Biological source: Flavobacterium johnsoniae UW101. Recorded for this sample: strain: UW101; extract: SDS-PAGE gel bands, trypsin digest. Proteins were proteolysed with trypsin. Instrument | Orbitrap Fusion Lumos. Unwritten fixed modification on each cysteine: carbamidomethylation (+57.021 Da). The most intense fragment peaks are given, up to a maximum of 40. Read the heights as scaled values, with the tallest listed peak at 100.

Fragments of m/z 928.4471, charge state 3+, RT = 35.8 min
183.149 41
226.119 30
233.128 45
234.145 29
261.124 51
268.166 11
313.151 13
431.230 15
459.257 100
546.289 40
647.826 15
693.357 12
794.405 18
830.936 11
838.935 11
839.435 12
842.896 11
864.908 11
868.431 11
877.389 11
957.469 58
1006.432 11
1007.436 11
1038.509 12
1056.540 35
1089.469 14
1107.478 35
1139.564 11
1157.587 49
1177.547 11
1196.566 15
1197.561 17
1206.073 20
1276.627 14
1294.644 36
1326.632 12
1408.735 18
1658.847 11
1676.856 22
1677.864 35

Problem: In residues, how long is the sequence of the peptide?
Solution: Its length is 25 residues.

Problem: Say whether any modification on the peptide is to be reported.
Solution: None.

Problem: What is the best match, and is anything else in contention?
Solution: YPIGTCANETPTALHTVYTFSPQSK (very high, 99%)

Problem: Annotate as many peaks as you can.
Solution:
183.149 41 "?"
226.119 30 "int(PQ)"
233.128 45 "a2"
234.145 29 "y2"
261.124 51 "b2"
268.166 11 "int(PIG)"
313.151 13 "int(SPQ)"
431.230 15 "b4"
459.257 100 "y4"
546.289 40 "y5"
647.826 15 "y11 2+"
693.357 12 "y6"
794.405 18 "y7"
830.936 11 "?"
838.935 11 "y15 2+"
839.435 12 "y15 2+ isotope"
842.896 11 "?"
864.908 11 "?"
868.431 11 "?"
877.389 11 "b8"
957.469 58 "y8"
1006.432 11 "b9"
1007.436 11 "b9 isotope"
1038.509 12 "?"
1056.540 35 "y9"
1089.469 14 "b10-H2O"
1107.478 35 "b10"
1139.564 11 "?"
1157.587 49 "y10"
1177.547 11 "?"
1196.566 15 "y22-H2O 2+"
1197.561 17 "?"
1206.073 20 "?"
1276.627 14 "y11-H2O"
1294.644 36 "y11"
1326.632 12 "?"
1408.735 18 "?"
1658.847 11 "y15-H2O"
1676.856 22 "y15"
1677.864 35 "y15 isotope"

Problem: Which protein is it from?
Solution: Hypothetical lipoprotein (Fjoh_3417, A5FEE3), residues 92 to 116.

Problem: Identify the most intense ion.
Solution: m/z 459.257 is labelled y4, which refers to the last 4 residues (PQSK), charge 1+.

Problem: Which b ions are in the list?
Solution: b2, b4, b8, b9 and b10.